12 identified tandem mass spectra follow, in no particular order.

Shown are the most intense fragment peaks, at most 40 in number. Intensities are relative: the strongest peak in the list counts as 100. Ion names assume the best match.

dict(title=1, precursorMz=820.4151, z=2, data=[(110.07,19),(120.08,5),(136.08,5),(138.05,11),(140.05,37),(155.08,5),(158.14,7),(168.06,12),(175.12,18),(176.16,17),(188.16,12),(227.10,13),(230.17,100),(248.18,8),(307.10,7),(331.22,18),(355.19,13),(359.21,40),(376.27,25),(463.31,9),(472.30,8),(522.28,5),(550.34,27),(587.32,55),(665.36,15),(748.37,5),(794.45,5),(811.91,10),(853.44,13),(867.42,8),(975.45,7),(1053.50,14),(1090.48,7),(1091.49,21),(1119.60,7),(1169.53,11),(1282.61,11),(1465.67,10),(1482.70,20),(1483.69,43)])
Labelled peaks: {"y1": 376.27, "y2": 463.31, "y3": 550.34, "y4": 665.36, "y6": 867.42, "y7": 1053.50, "b1": 359.21, "b2": 472.30, "b3": 587.32, "b6": 975.45, "b7": 1090.48, "a1": 331.22, "intact tag": 230.17}
Suggested sequence: [TMT6plex]-ELDWSDDSSK[TMT6plex] 0.99

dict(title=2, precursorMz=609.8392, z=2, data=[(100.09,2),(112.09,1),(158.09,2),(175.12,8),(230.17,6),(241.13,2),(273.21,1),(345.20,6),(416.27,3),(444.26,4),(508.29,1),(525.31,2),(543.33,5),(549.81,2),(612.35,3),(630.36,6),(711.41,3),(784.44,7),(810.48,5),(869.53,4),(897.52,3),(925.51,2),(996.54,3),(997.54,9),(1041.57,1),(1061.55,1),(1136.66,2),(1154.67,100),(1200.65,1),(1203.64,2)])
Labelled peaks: {"y1": 175.12, "b1": 345.20, "b2": 444.26, "b3": 543.33, "b4": 630.36, "b6": 784.44, "b7": 897.52, "y1-17": 158.09, "y5-64": 525.31, "y6-64": 612.35, "y7-64": 711.41, "y8-64": 810.48, "a2": 416.27, "a7": 869.53, "imm R-17": 112.09, "intact tag": 230.17}
Suggested sequence: [TMT6plex]-DVVSPGIM[Oxidation]R 0.99

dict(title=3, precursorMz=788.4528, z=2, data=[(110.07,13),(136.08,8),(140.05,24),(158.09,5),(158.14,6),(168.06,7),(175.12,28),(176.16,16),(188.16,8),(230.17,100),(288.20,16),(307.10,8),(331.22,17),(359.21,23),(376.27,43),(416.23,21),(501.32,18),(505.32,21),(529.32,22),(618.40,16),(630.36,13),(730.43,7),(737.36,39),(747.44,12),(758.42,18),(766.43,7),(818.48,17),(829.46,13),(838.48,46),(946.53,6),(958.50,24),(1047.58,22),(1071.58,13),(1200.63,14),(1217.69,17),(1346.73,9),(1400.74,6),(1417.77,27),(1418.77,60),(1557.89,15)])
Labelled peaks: {"y1": 376.27, "y2": 505.32, "y3": 618.40, "y4": 747.44, "y5": 818.48, "y6": 946.53, "y7": 1047.58, "y9": 1217.69, "b1": 359.21, "b2": 416.23, "b3": 529.32, "b4": 630.36, "b5": 758.42, "b6": 829.46, "b7": 958.50, "b8": 1071.58, "b9": 1200.63, "a1": 331.22, "a3": 501.32, "a5": 730.43, "intact tag": 230.17}
Suggested sequence: [TMT6plex]-EGITQAEIEK[TMT6plex] 0.99

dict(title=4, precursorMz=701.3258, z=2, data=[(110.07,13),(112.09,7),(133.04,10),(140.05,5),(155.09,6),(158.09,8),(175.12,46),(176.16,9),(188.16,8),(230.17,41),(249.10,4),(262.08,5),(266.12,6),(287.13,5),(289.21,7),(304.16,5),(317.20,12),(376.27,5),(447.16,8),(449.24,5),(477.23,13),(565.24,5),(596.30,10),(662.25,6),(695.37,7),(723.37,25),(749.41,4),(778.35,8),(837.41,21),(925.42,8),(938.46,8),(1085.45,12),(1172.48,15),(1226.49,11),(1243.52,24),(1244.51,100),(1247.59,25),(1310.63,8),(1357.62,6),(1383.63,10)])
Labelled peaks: {"y1": 175.12, "y2": 304.16, "y4": 565.24, "y6": 778.35, "y7": 925.42, "y8": 1085.45, "b1": 317.20, "b2": 477.23, "b4": 723.37, "b5": 837.41, "b6": 938.46, "y1-17": 158.09, "y2-17": 287.13, "y3-17": 447.16, "y5-17": 662.25, "a1": 289.21, "a2": 449.24, "a3": 596.30, "a4": 695.37, "imm R-17": 112.09, "imm C(cam)": 133.04, "intact tag": 230.17}
Suggested sequence: [TMT6plex]-SC[Carbamidomethyl]FVNTC[Carbamidomethyl]ER 0.99

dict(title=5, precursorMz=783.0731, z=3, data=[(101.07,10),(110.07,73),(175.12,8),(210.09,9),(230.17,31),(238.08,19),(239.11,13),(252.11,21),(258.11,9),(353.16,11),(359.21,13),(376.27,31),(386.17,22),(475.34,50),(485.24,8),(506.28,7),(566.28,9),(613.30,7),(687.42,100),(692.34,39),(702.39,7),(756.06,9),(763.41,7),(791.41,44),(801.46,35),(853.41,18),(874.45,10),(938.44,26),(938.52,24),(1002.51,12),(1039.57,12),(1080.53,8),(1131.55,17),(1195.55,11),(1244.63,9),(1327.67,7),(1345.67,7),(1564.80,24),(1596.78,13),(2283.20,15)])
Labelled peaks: {"y1": 376.27, "y2": 475.34, "y4": 687.42, "y5": 801.46, "y6": 938.52, "y7": 1039.57, "b1": 359.21, "b2": 506.28, "b4": 692.34, "b5": 791.41, "b6": 938.44, "b8": 1195.55, "b6-64": 874.45, "b7-64": 1002.51, "b8-64": 1131.55, "b9-64": 1244.63, "b12-64": 1596.78, "a5": 763.41, "internal TH": 239.11, "internal HN": 252.11, "internal QE": 258.11, "internal THN": 353.16, "imm Q": 101.07, "imm H": 110.07, "intact tag": 230.17}
Suggested sequence: [TMT6plex]-EFADVM[Oxidation]QEITHNPDVK[TMT6plex] 0.99

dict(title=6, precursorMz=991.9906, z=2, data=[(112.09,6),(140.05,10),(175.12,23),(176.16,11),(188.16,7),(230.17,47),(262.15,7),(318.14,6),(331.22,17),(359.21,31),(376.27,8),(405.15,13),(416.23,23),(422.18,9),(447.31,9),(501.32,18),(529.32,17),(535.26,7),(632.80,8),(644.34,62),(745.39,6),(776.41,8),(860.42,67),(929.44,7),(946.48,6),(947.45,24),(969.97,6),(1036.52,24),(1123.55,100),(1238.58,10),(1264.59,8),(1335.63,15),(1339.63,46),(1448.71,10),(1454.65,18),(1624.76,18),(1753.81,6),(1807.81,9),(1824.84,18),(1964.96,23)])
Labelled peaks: {"y1": 175.12, "y2": 262.15, "y3": 422.18, "y4": 535.26, "y7": 776.41, "y9": 1036.52, "y10": 1123.55, "y11": 1238.58, "y12": 1339.63, "y13": 1454.65, "y15": 1624.76, "b1": 359.21, "b2": 416.23, "b3": 529.32, "b4": 644.34, "b5": 745.39, "b6": 860.42, "b7": 947.45, "b10": 1264.59, "b11": 1335.63, "b12": 1448.71, "y3-17": 405.15, "b7-18": 929.44, "a1": 331.22, "a3": 501.32, "internal PYG": 318.14, "imm R-17": 112.09, "intact tag": 230.17}
Suggested sequence: [TMT6plex]-EGIDTDSPYGALIC[Carbamidomethyl]SR 0.99

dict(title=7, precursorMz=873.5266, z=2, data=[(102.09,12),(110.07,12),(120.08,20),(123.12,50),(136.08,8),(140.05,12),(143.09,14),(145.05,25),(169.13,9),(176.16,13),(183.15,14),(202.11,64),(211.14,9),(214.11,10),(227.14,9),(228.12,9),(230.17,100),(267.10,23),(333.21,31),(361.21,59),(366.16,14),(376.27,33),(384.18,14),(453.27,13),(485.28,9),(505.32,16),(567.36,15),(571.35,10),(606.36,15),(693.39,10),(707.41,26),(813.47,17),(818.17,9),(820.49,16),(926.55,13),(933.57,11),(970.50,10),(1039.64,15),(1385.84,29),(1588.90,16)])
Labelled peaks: {"y1": 376.27, "y2": 505.32, "y3": 606.36, "y4": 707.41, "y5": 820.49, "y6": 933.57, "y10": 1385.84, "b1": 361.21, "b3": 571.35, "b5": 813.47, "b6": 926.55, "b7": 1039.64, "a1": 333.21, "internal PLLE": 453.27, "intact tag": 230.17}
Suggested sequence: [TMT6plex]-MPLLEIITTEK[TMT6plex] 0.99

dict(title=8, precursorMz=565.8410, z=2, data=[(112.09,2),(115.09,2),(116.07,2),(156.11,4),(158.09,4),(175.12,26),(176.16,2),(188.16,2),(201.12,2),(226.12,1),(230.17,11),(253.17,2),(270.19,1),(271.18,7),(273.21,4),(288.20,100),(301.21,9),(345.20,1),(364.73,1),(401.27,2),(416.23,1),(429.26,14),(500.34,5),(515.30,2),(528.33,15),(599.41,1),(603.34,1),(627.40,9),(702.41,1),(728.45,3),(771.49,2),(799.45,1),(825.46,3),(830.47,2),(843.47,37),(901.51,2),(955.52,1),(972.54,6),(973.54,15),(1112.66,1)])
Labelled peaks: {"y1": 175.12, "y2": 288.20, "y5": 603.34, "y6": 702.41, "y7": 830.47, "b1": 301.21, "b2": 429.26, "b3": 528.33, "b4": 627.40, "b5": 728.45, "b6": 843.47, "y1-17": 158.09, "y2-18": 270.19, "y2-17": 271.18, "b6-18": 825.46, "a1": 273.21, "a2": 401.27, "a3": 500.34, "a4": 599.41, "internal VT": 201.12, "imm R-17": 112.09, "intact tag": 230.17}
Suggested sequence: [TMT6plex]-AQVVTDIR 0.99

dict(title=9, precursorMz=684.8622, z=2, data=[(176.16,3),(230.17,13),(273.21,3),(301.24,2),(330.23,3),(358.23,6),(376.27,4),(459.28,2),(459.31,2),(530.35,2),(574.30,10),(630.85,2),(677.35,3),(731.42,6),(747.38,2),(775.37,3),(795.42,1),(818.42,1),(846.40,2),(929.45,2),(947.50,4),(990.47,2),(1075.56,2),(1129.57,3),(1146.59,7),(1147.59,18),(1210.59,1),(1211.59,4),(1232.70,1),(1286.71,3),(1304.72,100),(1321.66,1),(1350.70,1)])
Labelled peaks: {"y1": 376.27, "y5": 795.42, "b1": 358.23, "b2": 459.28, "b3": 574.30, "b5": 775.37, "y2-64": 459.31, "y3-64": 530.35, "y5-64": 731.42, "y7-64": 947.50, "b7-64": 929.45, "a1": 330.23, "a5": 747.38, "intact tag": 230.17}
Suggested sequence: [TMT6plex]-QTDSNAM[Oxidation]K[TMT6plex] 0.90

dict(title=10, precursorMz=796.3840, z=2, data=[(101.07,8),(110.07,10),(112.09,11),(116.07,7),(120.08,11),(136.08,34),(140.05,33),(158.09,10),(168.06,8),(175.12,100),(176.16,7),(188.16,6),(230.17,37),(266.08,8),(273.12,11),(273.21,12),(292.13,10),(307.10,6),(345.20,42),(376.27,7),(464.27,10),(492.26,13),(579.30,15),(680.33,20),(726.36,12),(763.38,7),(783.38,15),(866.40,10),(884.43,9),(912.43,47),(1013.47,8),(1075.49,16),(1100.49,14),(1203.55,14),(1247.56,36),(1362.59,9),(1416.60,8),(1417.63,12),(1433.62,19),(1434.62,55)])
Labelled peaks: {"y1": 175.12, "y5": 680.33, "y7": 866.40, "y8": 1013.47, "y9": 1100.49, "y10": 1247.56, "b1": 345.20, "b2": 492.26, "b3": 579.30, "b4": 726.36, "b5": 783.38, "b6": 912.43, "b7": 1075.49, "b8": 1203.55, "b10": 1417.63, "y1-17": 158.09, "y2-17": 273.12, "a2": 464.27, "a6": 884.43, "internal YQ": 292.13, "imm Q": 101.07, "imm R-17": 112.09, "imm F": 120.08, "imm Y": 136.08, "intact tag": 230.17}
Suggested sequence: [TMT6plex]-DFSFGEYQVDR 0.99

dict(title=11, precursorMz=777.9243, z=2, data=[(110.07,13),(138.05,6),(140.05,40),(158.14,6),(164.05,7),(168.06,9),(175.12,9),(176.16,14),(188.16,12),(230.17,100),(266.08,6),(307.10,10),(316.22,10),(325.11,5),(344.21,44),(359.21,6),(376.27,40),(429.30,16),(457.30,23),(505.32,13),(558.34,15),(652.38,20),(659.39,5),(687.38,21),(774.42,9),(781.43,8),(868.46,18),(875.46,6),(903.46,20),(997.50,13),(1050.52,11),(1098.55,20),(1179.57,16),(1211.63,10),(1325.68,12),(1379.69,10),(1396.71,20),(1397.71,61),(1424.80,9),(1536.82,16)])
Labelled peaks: {"y1": 376.27, "y2": 505.32, "y3": 652.38, "y4": 781.43, "y5": 868.46, "y6": 997.50, "y7": 1098.55, "y8": 1211.63, "b1": 344.21, "b2": 457.30, "b3": 558.34, "b4": 687.38, "b5": 774.42, "b6": 903.46, "b7": 1050.52, "b8": 1179.57, "a1": 316.22, "a2": 429.30, "a4": 659.39, "a6": 875.46, "intact tag": 230.17}
Suggested sequence: [TMT6plex]-NLTESEFEK[TMT6plex] 0.99

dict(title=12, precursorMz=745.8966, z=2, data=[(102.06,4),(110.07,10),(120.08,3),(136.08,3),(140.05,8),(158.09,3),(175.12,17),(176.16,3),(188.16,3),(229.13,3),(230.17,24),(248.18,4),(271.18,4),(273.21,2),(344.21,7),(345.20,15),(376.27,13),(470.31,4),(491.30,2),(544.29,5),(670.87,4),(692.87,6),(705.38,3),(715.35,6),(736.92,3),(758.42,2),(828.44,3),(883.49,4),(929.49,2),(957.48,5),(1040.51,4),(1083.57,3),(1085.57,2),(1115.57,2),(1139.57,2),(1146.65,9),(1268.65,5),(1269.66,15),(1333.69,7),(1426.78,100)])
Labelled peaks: {"y1": 175.12, "b1": 344.21, "b3": 544.29, "b5": 715.35, "b6": 828.44, "b7": 957.48, "y1-17": 158.09, "y2-17": 271.18, "y4-64": 470.31, "y6-18": 758.42, "y8-64": 883.49, "y8-18": 929.49, "y10-64": 1083.57, "b8-64": 1040.51, "imm E": 102.06, "intact tag": 230.17}
Suggested sequence: [TMT6plex]-NAEGNLEM[Oxidation]VLR 0.99

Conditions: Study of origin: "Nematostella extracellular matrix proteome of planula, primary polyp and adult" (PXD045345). Sampled organism(s): Nematostella vectensis. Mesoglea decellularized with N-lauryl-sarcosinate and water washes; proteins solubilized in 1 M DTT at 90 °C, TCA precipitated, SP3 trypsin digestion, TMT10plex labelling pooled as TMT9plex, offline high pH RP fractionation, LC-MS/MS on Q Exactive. Enzymatic digestion was performed using trypsin. The instrument was Q Exactive.